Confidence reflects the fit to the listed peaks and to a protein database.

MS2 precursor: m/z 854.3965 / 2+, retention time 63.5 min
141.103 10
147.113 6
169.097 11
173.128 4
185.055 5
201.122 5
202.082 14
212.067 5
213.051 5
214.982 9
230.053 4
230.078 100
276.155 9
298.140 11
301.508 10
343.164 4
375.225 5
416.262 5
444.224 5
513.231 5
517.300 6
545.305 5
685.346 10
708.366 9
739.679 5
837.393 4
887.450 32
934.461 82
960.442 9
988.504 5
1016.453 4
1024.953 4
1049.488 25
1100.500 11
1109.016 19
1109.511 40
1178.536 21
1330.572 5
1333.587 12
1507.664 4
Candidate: VTSNQEDPEYEQLR (99%)
Mods: none
Matched intensity: 30%
Cleavages seen: 7 of 13
Assignments: 173.13 is a2; 201.12 is b2; 416.26 is y3; 513.23 is b5-NH3; 545.31 is y4; 708.37 is y5; 934.46 is y7; 1049.49 is y8; 1178.54 is y9; 1507.66 is y12

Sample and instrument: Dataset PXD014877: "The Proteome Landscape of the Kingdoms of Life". Sample conditions: organism: Gallus gallus; fraction: high-pH fraction 7. The digesting enzyme was trypsin. The peptide ions were fragmented by HCD; the mass spectrometer was Q Exactive.